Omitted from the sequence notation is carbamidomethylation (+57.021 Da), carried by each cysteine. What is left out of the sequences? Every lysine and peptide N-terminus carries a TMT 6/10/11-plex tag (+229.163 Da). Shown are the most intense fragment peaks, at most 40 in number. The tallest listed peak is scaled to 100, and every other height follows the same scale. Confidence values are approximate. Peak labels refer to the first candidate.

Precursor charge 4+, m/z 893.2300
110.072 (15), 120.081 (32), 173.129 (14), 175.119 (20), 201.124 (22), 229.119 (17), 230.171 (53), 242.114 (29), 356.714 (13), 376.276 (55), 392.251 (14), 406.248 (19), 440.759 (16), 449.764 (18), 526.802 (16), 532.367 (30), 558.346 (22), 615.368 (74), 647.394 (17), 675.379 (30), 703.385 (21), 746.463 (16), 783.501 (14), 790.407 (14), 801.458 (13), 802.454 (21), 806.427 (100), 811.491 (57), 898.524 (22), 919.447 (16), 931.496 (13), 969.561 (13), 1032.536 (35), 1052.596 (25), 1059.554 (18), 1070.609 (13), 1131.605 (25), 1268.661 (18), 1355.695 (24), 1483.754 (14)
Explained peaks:
- y(1) +R, 175.119
- y(6), 675.379
- y(7) +D, 790.407
- y(8) +E, 919.447
- y(9) +L, 1032.536
- y(10) +V, 1131.605
- y(11) +H, 1268.661
- y(12) +S, 1355.695
- y(13) +Q, 1483.754
- b(3) +VTQ, 558.346
- b(4) +G, 615.368
- b(6) +PV, 811.491
- b(7) +S, 898.524
- b(8) +A, 969.561
- b(9) +T, 1070.609
- b(9)-H2O, 1052.596
- internal TV-CO, 173.129
- internal TV, 201.124
- internal VE, 229.119
- H immonium, 110.072
- F immonium, 120.081
- whole tag, 230.171
Hits: {"VTQGPVSATVEVTSPTGFVQSHVLEDVSQSVR": "very likely, 90%"}
Calculated mass: 3568.8576 Da
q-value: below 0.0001
From protein: Synemin (Synm, Q70IV5)
Taxon: Mus musculus

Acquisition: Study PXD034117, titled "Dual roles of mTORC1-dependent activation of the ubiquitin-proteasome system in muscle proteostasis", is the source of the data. In terms of species, the sample is from Mus musculus. Proteins were proteolysed with trypsin. Source instrument: Q Exactive HF.